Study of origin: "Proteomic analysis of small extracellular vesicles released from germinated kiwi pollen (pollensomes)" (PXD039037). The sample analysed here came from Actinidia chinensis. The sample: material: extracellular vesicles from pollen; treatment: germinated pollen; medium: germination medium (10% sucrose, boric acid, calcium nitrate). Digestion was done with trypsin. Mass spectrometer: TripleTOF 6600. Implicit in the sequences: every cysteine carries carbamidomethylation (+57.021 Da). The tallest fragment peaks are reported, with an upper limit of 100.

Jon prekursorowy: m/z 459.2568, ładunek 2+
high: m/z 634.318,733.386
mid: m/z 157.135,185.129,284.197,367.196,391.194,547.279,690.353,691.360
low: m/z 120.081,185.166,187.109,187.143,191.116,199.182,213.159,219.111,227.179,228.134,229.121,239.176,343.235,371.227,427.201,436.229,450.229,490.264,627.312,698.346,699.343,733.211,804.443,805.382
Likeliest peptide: ALVSGVSER
How sure: 99%
Other candidates: none
PTMs: none
Intensity explained: 75%
Cleavages seen: 5 of 8
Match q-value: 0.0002
Protein: Mevalonate kinase (CEY00_Acc09481, A0A2R6RBJ1)
Taxon: Actinidia chinensis
Order taken from the database: A1-L2, S7-R9
Assignments: y7 at 733.386; y6 at 634.318; b2 at 185.129; y5 at 547.279; a2 at 157.135; y7 2+ at 367.196; b3 at 284.197; y3 at 391.194; b4 at 371.227; y4 at 490.264; internal LV-CO at 185.166; internal LV at 213.159; internal VS at 187.109; a4 at 343.235